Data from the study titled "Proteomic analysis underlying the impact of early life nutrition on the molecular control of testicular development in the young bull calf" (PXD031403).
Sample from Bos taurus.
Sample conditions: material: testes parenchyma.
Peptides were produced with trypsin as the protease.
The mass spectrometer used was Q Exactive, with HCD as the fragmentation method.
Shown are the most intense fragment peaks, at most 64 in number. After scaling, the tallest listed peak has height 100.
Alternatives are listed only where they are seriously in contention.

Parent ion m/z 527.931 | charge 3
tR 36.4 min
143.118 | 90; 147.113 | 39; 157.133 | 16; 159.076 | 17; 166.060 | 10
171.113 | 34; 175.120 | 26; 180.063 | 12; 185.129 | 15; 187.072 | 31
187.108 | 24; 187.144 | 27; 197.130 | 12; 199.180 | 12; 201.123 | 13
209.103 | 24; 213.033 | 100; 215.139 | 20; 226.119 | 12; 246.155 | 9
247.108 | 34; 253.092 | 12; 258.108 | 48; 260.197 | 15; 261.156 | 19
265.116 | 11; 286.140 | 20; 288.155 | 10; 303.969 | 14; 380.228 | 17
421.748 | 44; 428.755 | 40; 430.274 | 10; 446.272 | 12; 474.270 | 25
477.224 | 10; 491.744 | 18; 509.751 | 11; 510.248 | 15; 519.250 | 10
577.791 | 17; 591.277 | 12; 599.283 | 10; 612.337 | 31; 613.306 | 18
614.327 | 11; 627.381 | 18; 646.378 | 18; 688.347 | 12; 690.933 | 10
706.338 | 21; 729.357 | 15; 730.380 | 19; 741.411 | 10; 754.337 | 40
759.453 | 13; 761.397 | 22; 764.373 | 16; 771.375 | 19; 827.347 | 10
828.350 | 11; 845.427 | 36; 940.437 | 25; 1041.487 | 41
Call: AVDAALTK[Carboxymethyl]YNSENK, probability 0.75
Peak identities:
y1 147.113
y2 261.156
y5 591.277
y6 754.337
y7 940.437
y8 1041.487
y9^2 577.791
y10^2 613.306
y12^2 706.338
b2 171.113
b3 286.140
a2 143.118
DAA internal 258.108